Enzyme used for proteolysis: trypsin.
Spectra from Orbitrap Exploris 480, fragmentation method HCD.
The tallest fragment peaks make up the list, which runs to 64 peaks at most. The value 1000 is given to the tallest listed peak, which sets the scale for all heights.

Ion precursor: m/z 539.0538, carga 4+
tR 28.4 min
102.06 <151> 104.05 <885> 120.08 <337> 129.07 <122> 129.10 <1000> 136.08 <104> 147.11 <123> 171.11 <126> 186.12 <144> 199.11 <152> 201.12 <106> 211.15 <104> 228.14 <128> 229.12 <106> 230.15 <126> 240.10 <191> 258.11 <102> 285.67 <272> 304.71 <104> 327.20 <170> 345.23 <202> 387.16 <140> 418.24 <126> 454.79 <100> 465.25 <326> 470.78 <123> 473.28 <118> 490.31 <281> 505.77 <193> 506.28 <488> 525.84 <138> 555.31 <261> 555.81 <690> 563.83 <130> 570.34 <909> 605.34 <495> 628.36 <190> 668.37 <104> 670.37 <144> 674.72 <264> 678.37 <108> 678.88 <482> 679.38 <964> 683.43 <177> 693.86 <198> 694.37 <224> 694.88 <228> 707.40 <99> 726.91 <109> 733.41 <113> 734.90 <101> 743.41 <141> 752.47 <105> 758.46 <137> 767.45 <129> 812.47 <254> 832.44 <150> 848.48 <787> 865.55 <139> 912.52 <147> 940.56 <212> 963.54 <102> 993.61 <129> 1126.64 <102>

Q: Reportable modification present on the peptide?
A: Nope.

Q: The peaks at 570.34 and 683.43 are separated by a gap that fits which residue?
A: Difference 113.09, in line with leucine or isoleucine (L/I) (residue mass 113.08).

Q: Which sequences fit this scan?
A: MPTKPLVMESVKEIPQLGR (prob. 0.99)

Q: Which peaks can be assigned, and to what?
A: 102.06 immonium E, 104.05 immonium M, 285.67 y5^2, 327.20 int PTK, 345.23 y3, 470.78 y8^2, 473.28 y4, 563.83 y10^2, 570.34 y5, 628.36 y11^2, 668.37 b6, 674.72 y18^3, 683.43 y6, 693.86 y12^2, 734.90 y13-NH3^2, 743.41 y13^2, 767.45 b7, 812.47 y7, 832.44 b15-NH3^2, 848.48 y15^2, 912.52 y16^2, 940.56 y8, 1126.64 y10

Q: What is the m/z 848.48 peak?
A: The signal at m/z 848.48 corresponds to y15^2, namely the last 15 residues (PLVMESVKEIPQLGR), charge 2+.

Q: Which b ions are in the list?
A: b6 and b7.

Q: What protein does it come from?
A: Elongation factor 1-alpha (tuf, Q6LXI1, Methanococcus maripaludis), residues 387 to 405.

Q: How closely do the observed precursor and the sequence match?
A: The m/z should be 539.0510 in theory, so the error is +5.2 ppm.